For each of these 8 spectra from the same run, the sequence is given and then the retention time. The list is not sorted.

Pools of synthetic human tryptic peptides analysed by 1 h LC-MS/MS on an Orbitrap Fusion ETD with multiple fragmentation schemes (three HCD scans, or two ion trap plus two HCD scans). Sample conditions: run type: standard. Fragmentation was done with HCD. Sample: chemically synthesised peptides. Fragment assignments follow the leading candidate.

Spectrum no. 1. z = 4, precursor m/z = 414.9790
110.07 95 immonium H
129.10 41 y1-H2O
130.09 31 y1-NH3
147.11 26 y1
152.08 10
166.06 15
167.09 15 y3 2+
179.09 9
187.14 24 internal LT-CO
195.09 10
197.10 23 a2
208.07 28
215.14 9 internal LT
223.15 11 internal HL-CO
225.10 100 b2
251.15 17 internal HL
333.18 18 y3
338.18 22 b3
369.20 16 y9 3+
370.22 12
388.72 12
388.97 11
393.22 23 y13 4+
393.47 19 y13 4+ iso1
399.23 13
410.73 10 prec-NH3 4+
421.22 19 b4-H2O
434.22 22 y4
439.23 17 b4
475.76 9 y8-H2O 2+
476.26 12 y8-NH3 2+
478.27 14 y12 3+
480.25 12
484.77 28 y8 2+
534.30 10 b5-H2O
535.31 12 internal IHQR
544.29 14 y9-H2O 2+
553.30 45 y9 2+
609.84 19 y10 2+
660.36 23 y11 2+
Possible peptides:
#1 SHLTIHQRIHTGEK, 0.99
Recorded at 12.7 min

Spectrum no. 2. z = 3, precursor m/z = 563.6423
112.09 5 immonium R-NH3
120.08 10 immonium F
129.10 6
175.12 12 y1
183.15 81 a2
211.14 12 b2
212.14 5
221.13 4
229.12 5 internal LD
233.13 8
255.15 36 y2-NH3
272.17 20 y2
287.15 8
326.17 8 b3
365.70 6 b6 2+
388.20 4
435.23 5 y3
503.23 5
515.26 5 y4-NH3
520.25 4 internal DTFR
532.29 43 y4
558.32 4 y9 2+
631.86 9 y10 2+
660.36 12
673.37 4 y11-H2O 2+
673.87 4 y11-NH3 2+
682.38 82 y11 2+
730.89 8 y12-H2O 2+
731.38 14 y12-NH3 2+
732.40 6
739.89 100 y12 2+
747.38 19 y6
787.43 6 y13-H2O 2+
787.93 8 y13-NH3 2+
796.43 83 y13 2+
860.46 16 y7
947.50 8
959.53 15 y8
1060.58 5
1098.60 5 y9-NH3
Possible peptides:
#1 PLDTFRVLSQPYPR, 0.99
Recorded at 39.1 min

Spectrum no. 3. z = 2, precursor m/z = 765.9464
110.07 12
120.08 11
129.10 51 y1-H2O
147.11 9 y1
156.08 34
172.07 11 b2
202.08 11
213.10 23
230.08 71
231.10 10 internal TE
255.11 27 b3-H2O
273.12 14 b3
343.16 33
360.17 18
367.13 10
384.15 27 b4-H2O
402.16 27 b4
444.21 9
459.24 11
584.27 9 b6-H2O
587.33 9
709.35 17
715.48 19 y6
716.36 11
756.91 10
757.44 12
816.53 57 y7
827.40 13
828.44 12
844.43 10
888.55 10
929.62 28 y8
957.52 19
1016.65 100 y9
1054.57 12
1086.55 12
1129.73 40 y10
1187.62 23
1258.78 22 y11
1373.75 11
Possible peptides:
#1 NGTEISITSLVLRK, 0.99
Recorded at 43.2 min

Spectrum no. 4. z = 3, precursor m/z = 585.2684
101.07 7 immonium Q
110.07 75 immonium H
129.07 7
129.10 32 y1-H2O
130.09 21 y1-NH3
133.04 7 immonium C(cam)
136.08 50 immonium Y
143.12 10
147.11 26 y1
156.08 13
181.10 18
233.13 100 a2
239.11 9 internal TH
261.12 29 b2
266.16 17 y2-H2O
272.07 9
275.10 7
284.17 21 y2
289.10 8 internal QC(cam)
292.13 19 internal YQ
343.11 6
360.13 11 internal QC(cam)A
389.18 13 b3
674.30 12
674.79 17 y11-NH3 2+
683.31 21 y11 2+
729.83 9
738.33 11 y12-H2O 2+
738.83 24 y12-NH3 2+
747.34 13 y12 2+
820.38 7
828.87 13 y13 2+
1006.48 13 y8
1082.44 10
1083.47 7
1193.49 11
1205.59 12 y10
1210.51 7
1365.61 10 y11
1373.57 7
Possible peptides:
#1 PYQC(cam)AQC(cam)ARSFTHK, 0.99
Recorded at 17.1 min

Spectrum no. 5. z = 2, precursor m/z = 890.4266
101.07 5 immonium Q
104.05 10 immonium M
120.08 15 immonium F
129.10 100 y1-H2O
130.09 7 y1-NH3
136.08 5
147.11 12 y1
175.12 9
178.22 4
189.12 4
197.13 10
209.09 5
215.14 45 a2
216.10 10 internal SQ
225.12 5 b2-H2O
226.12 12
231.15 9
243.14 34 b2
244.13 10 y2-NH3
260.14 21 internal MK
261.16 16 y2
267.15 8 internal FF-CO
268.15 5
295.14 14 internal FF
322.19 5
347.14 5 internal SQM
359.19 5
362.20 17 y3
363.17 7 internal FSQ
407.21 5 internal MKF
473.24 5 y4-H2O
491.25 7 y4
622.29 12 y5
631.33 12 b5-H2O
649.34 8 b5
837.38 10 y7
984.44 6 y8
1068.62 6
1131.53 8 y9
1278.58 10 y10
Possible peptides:
#1 ELMKFFFSQMETNK, 0.99
Recorded at 47.8 min

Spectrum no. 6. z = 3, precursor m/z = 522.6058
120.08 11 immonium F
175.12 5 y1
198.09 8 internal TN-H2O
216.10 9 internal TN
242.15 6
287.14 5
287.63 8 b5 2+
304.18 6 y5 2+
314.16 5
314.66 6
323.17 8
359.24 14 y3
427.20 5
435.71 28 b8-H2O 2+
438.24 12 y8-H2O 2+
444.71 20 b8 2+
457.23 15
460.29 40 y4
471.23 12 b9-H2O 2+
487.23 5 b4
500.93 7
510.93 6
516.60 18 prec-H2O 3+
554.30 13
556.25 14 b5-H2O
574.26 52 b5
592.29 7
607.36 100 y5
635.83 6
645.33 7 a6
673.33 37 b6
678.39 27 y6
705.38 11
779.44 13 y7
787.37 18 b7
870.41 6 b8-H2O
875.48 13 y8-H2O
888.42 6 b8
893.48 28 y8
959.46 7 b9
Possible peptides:
#1 DRTNSVNTAFTALR, 0.99
Recorded at 33.3 min

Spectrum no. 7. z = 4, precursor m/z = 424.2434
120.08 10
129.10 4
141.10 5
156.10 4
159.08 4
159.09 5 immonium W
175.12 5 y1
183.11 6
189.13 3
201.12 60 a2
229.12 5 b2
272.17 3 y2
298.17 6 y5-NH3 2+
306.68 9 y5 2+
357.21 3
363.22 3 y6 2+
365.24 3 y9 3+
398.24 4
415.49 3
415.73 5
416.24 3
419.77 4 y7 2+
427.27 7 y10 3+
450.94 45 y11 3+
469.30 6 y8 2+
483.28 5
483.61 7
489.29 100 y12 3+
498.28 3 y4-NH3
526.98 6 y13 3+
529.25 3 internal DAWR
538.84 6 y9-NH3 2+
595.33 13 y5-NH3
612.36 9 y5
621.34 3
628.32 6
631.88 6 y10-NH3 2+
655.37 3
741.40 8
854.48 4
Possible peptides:
#1 DLDAWRVLLPSRPR, 0.99
Recorded at 45.5 min

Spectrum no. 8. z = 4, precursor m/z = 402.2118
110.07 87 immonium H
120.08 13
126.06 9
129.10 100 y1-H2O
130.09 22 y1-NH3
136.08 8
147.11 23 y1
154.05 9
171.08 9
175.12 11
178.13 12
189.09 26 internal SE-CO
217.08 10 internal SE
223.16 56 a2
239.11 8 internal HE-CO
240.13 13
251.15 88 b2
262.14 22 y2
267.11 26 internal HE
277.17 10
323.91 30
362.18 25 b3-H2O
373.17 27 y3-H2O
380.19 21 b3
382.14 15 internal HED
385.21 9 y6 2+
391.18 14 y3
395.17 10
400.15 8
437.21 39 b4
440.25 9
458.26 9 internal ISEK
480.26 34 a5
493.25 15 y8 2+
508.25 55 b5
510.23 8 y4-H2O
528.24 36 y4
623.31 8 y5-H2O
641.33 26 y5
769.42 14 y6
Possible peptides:
#1 HLEGAISEKLHEDK, 0.99
Recorded at 20.9 min